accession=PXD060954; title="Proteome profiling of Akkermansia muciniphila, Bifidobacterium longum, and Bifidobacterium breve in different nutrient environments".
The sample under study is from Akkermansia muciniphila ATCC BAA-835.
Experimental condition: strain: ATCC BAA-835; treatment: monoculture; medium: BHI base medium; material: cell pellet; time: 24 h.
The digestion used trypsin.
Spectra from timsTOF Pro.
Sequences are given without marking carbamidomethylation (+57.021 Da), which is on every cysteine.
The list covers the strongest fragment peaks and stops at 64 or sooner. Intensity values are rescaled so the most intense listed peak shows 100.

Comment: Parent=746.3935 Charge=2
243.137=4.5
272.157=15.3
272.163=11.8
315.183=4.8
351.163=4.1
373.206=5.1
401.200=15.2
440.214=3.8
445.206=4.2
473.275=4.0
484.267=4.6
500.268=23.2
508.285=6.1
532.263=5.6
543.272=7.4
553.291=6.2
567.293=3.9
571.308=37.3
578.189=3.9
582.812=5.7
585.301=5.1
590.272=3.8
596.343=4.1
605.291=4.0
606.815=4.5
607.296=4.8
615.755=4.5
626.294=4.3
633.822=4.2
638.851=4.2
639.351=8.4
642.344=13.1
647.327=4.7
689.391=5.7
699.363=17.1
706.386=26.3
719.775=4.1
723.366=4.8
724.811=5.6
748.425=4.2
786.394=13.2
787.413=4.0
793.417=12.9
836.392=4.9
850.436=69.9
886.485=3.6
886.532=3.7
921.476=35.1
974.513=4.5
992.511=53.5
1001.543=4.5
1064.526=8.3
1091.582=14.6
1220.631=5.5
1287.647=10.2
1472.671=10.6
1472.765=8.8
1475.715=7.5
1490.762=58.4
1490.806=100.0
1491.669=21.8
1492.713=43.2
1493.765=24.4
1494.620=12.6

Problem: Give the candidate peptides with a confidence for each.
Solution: SAIEVAAGSPTYLGR
P(correct): 99%

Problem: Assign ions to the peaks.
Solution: {"850.436": "y8", "992.511": "y10", "571.308": "b6", "921.476": "y9", "706.386": "y6", "500.268": "b5", "699.363": "b8", "401.200": "b4", "1091.582": "y11", "786.394": "b9", "642.344": "b7", "793.417": "y7", "272.163": "b3", "553.291": "b6-18", "508.285": "y4", "1220.631": "y12", "373.206": "a4", "974.513": "y10-18"}

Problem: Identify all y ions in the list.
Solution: y4, y6, y7, y8, y9, y10, y11 and y12.

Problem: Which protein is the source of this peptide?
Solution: MotA/TolQ/ExbB proton channel (Amuc_0548, B2UP16), residues 100 to 114.

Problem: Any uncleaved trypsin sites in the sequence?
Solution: No.

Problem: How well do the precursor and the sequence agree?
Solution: Calculated m/z: 746.3937; error: -0.3 ppm.